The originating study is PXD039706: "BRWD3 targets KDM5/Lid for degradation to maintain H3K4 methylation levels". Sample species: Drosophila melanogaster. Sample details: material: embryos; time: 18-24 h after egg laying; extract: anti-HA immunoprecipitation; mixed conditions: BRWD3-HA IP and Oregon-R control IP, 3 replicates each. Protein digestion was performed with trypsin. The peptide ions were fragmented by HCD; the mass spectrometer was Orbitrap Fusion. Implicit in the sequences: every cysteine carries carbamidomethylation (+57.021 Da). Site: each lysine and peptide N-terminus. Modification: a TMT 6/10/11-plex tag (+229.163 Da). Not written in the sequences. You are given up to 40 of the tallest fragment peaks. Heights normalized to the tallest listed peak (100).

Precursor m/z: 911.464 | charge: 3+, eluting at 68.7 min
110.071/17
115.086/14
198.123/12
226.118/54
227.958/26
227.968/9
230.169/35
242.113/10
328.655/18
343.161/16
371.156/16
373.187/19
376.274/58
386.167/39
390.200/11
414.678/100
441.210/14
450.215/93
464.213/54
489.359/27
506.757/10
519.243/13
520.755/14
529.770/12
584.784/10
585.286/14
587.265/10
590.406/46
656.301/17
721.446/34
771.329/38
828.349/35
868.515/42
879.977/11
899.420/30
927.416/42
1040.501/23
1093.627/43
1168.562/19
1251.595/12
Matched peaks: 376.274: y1 +K | 489.359: y2 +I | 590.406: y3 +T | 721.446: y4 +M | 868.515: y5 +F | 1093.627: y7 +PQ | 390.200: b1 +C | 519.243: b2 +E | 656.301: b3 +H | 328.655: b3^2+ | 771.329: b4 +D | 386.167: b4^2+ | 828.349: b5 +G | 414.678: b5^2+ | 927.416: b6 +V | 464.213: b6^2+ | 1040.501: b7 +L | 520.755: b7^2+ | 1168.562: b8 +Q | 584.784: b8^2+ | 1251.595: b9-18 | 899.420: a6 | 198.123: PQ-28 internal | 226.118: PQ internal | 242.113: PSG internal | 343.161: TPSG internal | 371.156: PSGE internal | 373.187: PQF internal | 110.071: immonium H | 230.169: cleaved tag | 585.286: b8^2+ isotope
Assignment: CEHDGVLQTPSGEPQFMTIK (prob. 99%)
Modified residues: only the fixed ones
Theoretical neutral mass: 2731.3715 Da
Matched intensity: 82%
Bonds covered: 14 of 19
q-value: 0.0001
From protein: Eukaryotic translation initiation factor 3 subunit D-1 (eIF3d1, Q9VCK0)
Position in protein: 382-401
Neutral mass: 2731.370 Da
Stretches of unproven order: T9-E13, P14-Q15